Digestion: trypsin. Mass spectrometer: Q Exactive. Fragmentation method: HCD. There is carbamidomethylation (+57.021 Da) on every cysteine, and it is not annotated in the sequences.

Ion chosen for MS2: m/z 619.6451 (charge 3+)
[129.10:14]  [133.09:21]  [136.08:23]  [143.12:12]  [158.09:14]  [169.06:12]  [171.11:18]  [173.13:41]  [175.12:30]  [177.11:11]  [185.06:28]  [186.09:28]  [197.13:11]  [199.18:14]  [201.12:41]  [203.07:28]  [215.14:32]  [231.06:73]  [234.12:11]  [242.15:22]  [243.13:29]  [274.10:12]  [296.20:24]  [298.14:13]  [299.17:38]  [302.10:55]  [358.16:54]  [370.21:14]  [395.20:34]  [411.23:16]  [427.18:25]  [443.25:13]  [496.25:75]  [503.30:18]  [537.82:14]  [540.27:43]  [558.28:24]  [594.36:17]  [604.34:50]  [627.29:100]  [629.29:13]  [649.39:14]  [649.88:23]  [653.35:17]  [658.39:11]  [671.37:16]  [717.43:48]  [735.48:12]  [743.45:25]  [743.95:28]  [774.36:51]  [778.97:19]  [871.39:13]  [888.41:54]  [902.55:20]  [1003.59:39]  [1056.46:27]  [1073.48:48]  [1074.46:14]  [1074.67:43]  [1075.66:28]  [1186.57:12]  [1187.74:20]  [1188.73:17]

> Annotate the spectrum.
y1 = 175.12, y3 = 395.20, y4 = 496.25, y5 = 627.29, y6 = 774.36, y7 = 888.41, y9 = 1073.48, y10 = 1186.57, b2 = 243.13, b3 = 358.16, b5 = 558.28, b6 = 671.37, y1-NH3 = 158.09, y9-NH3 = 1056.46, b5-H2O = 540.27, b6-H2O = 653.35, a2 = 215.14, IGQ internal = 299.17, imm(Y) = 136.08

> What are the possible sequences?
IEDISIIGQNFMTGYR (secure)

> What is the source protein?
Aspartyl protease family protein 1 (APF1, Q8VYV9, Arabidopsis thaliana), residues 417 to 432; it is shared, with other genes numbering 3.

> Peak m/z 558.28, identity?
The ion b5 gives the peak at m/z 558.28; it corresponds to the first 5 residues (IEDIS), charge 1+.

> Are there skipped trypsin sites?
No missed sites.